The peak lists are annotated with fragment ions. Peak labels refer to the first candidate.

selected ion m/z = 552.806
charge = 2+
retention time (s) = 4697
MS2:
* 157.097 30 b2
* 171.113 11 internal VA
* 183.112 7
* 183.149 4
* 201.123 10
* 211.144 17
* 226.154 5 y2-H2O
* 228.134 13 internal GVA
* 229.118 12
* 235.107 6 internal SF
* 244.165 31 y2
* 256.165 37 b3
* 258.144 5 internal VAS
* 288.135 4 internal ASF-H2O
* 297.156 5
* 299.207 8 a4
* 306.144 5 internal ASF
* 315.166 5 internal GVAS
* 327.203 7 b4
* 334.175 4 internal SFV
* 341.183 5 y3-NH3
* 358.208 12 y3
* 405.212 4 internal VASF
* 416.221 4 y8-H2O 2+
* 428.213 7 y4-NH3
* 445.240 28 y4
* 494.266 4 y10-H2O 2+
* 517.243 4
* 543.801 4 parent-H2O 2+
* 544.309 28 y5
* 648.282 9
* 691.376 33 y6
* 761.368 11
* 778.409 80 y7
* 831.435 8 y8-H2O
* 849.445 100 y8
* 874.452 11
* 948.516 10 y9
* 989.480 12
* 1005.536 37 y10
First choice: VGVASFVSNPK (firm, 99%)
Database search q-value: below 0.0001; Protein: Dihydrolipoyl dehydrogenase (lpdA, O66945); Residues: 371-381; Order taken from the database: P10-K11

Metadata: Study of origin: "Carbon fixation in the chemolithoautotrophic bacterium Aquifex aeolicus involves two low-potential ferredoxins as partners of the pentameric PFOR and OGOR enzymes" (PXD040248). Sample: Aquifex aeolicus. Experimental condition: strain: VF5; material: cells; medium: SME mineral medium with thiosulfate under H2/CO2; time: late exponential phase; extract: total protein extract (5% SDS), S-Trap digestion. Digestion was done with trypsin. MS/MS on Q Exactive, fragmentation by HCD.